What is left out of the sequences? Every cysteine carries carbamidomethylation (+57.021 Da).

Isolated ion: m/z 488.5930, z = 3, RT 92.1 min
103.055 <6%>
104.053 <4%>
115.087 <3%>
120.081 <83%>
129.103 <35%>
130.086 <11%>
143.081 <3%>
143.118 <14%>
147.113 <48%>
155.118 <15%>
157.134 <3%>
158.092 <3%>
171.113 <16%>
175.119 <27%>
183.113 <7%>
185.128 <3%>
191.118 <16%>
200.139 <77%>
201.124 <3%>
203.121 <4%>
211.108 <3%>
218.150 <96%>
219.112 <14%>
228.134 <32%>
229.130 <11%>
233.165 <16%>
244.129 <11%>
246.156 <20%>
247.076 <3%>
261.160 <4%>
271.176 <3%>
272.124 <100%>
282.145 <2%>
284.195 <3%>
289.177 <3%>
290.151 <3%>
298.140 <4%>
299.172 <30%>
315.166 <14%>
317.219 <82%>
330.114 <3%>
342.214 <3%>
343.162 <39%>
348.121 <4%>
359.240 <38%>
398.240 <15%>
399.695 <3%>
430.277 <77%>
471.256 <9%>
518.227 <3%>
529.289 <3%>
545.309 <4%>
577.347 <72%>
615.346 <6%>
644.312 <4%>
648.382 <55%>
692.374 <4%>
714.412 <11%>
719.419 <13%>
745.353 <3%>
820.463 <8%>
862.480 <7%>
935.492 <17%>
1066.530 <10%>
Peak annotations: 175.119 (y1) | 246.156 (y2) | 359.240 (y3) | 430.277 (y4) | 577.347 (y5) | 289.177 (y5++) | 648.382 (y6) | 719.419 (y7) | 820.463 (y8) | 935.492 (y9) | 1066.530 (y10) | 228.134 (b2) | 299.172 (b3) | 398.240 (b4) | 644.312 (b6) | 745.353 (b7) | 158.092 (y1-NH3) | 229.130 (y2-NH3) | 342.214 (y3-NH3) | 211.108 (b2-NH3) | 282.145 (b3-NH3) | 200.139 (a2) | 271.176 (a3) | 115.087 (internal AA-CO) | 143.081 (internal AA) | 143.118 (internal AV-CO) | 157.134 (internal LA-CO) | 171.113 (internal AV) | 185.128 (internal LA) | 191.118 (internal AF-CO) | 219.112 (internal AF) | 244.129 (internal TAA) | 247.076 (internal MD) | 284.195 (internal LAV) | 290.151 (internal AAF) | 330.114 (internal MDT-H2O) | 348.121 (internal MDT) | 104.053 (immonium M) | 120.081 (immonium F)
Sequences that fit:
  NLAVMDTAAFALAR, high, 99%
Mods: none
Formula: C64H106N18O19S
Precursor error: -2.1 ppm
Backbone bonds with an ion: 12 of 13
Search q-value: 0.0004

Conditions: Organism(s): Methylocystis hydrogenophila. The study tests whether the type IIa methanotroph Methylocystis sp. strain SC2 can use hydrogen together with methane to raise biomass and protein yield. Cultures were grown at different CH4/O2 ratios with or without added H2, and their proteomes were compared by label-free proteomics. Conditions of this sample: strain: SC2; material: cells. Proteolytic enzyme: trypsin. Instrument: Q Exactive.